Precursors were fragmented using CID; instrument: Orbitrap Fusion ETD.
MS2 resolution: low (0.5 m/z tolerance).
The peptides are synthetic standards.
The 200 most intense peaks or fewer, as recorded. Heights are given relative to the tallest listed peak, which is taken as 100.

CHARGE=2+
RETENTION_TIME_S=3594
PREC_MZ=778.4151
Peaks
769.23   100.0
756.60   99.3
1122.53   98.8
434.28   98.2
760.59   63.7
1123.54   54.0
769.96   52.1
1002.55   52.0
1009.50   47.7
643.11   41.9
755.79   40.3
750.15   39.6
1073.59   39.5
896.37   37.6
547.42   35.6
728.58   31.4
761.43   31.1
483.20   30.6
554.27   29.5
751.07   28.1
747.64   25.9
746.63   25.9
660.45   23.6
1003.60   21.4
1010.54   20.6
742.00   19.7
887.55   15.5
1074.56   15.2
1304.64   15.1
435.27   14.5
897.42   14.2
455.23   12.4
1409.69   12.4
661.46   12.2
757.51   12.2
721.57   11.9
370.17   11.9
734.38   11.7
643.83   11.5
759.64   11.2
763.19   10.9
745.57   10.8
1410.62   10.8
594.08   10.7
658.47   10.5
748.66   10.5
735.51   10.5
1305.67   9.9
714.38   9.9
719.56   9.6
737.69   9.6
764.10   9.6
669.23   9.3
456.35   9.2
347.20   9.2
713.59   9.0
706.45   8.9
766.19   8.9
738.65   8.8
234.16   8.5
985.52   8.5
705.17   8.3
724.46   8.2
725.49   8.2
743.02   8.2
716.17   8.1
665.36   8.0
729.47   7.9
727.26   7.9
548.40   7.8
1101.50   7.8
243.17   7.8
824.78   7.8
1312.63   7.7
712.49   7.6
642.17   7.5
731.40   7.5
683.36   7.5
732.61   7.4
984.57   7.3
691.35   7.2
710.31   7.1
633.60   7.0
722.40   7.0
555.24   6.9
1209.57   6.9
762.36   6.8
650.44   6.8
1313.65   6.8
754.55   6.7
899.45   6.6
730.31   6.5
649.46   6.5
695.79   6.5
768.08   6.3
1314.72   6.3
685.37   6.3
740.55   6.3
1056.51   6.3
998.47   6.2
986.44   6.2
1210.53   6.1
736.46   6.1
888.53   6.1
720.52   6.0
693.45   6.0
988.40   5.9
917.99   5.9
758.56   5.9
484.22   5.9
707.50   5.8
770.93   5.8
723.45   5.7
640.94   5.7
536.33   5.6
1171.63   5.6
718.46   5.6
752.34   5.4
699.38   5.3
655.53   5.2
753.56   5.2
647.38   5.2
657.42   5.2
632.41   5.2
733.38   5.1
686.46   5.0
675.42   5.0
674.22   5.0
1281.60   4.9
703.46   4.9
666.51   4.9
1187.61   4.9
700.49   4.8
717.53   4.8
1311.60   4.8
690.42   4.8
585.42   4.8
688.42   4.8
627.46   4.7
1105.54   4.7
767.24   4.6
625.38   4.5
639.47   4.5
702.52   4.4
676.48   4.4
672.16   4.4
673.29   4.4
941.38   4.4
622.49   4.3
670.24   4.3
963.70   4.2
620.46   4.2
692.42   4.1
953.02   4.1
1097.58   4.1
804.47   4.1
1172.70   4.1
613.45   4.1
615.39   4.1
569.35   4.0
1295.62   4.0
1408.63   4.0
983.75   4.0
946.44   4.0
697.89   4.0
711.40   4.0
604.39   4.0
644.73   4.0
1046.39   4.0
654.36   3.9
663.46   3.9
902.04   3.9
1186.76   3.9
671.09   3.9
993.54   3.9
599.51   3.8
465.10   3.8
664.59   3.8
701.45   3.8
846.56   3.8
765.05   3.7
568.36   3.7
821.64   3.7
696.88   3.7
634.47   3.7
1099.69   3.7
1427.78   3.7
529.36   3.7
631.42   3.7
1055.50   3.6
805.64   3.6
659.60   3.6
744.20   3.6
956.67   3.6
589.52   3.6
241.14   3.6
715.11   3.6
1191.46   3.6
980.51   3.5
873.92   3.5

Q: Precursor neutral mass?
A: In daltons, 1554.816, from (m/z − 1.00728) × 2.

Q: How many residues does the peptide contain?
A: Residue count: 14.

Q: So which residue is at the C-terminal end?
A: K, that is, lysine.

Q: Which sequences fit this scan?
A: (pyro)-QEELADNLLISLSK
Reliability: 0.99

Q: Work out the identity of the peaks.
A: 234.16 y2; 347.20 y3; 434.28 y4; 547.42 y5; 660.45 y6; 887.55 y8; 1002.55 y9; 1073.59 y10; 1186.76 y11; 594.08 y11(2+); 658.47 y12(2+); 241.14 b2; 370.17 b3; 483.20 b4; 554.27 b5; 669.23 b6; 896.37 b8; 1009.50 b9; 1122.53 b10; 1209.57 b11; 1409.69 b13; 529.36 y5-H2O; 984.57 y9-H2O; 985.52 y9-NH3; 1427.78 y13-NH3; 536.33 b5-H2O; 1105.54 b10-NH3; 1304.64 b12-H2O; 455.23 a4; 769.23 prec-H2O(2+); 435.27 y4 isotope; 484.22 b4 isotope; 548.40 y5 isotope; 555.24 b5 isotope; 661.46 y6 isotope; 670.24 b6 isotope; 888.53 y8 isotope; 897.42 b8 isotope; 986.44 y9-NH3 isotope; 1003.60 y9 isotope; 1010.54 b9 isotope; 1074.56 y10 isotope; 1123.54 b10 isotope; 1210.53 b11 isotope; 1410.62 b13 isotope

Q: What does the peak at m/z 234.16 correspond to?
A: Ion y2 is the peak at m/z 234.16: the last 2 residues (SK), charge 1+.

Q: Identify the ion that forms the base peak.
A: Ion prec-H2O(2+) is the peak at m/z 769.23: the whole peptide after loss of water.

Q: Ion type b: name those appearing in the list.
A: b2, b3, b4, b5, b6, b8, b9, b10, b11 and b13.